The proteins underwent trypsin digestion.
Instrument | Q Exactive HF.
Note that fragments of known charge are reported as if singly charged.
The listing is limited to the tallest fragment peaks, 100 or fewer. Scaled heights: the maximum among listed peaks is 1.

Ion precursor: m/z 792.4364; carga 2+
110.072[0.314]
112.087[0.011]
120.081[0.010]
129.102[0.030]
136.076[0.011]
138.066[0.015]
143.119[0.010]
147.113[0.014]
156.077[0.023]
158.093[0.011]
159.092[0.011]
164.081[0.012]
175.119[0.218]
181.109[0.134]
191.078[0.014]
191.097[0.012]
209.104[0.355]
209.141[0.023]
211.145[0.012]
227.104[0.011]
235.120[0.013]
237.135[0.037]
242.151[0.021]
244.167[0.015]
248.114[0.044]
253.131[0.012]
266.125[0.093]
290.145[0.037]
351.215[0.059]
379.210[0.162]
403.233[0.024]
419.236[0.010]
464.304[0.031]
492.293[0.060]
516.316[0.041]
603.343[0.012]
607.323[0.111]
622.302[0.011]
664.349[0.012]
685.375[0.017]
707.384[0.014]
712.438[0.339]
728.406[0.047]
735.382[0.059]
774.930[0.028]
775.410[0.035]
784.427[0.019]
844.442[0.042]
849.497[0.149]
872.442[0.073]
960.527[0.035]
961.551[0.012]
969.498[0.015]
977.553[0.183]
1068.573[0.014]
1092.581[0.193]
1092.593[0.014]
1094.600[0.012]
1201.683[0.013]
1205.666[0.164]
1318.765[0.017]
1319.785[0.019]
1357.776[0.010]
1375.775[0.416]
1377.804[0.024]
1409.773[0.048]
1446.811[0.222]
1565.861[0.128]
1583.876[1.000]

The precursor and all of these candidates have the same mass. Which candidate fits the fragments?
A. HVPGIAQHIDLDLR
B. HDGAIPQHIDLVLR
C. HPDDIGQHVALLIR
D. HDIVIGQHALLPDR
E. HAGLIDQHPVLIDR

HAGLIDQHPVLIDR, option E. Matched b and y ions per candidate: 7 for A, 4 for B, 4 for C, 4 for D and 23 for E.

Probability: 0.99
Ion assignments: imm(H) = 110.072; imm(R-17) = 112.087; y1-17 = 158.093; y1 = 175.119; a2 = 181.109; b2 = 209.104; int HP = 235.120; int AGL = 242.151; b3-18 = 248.114; b3 = 266.125; y2 = 290.145; a4 = 351.215; b4 = 379.210; y3 = 403.233; b5 = 492.293; y4 = 516.316; y10^2 = 603.343; b6 = 607.323; a7 = 707.384; y6 = 712.438; b7 = 735.382; a8 = 844.442; y7 = 849.497; b8 = 872.442; y8-17 = 960.527; b9 = 969.498; y8 = 977.553; b10 = 1068.573; y9 = 1092.581; y10 = 1205.666; y11 = 1318.765; y12-18 = 1357.776; y12 = 1375.775; b13 = 1409.773; y13 = 1446.811; prec = 1583.876